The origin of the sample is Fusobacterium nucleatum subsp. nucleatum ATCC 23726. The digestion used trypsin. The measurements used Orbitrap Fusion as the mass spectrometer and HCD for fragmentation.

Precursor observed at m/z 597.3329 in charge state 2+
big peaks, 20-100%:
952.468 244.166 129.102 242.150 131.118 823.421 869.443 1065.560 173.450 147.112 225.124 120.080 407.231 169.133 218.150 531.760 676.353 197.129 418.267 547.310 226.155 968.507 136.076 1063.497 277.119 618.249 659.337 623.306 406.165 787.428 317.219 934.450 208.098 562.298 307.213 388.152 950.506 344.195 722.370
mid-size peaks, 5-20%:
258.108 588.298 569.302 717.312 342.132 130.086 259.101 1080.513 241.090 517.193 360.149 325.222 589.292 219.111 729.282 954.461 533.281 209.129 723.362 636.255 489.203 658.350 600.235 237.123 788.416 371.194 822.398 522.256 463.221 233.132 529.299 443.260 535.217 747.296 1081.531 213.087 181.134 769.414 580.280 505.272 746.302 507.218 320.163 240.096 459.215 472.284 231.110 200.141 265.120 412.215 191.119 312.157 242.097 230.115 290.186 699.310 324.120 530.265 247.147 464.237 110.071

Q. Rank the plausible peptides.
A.
1. KPVFVTDYPK [99%]

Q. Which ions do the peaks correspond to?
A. Imm-F = 120.080, y1-H2O = 129.102, y1-NH3 = 130.086, Imm-Y = 136.076, y1 = 147.112, b2-NH3 = 209.129, b2 = 226.155, y2 = 244.166, b3-H2O = 307.213, y5^2 = 312.157, b3 = 325.222, int PVF = 344.195, y3 = 407.231, int FVTD = 463.221, b4 = 472.284, y4 = 522.256, y9^2 = 533.281, y5 = 623.306, int PVFVTD = 659.337, y6 = 722.370, b7-H2O = 769.414, b7 = 787.428, y7 = 869.443, b8 = 950.506, y8 = 968.507, y9 = 1065.560
Apparently also in the isolation window: IQEFEETVAK, 2+, precursor 597.31. Ions: y2 = 218.150, b2 = 242.150, y3 = 317.219, b3 = 371.194, y4 = 418.267, y5 = 547.310, y6 = 676.353, y7 = 823.421, y9 = 1080.513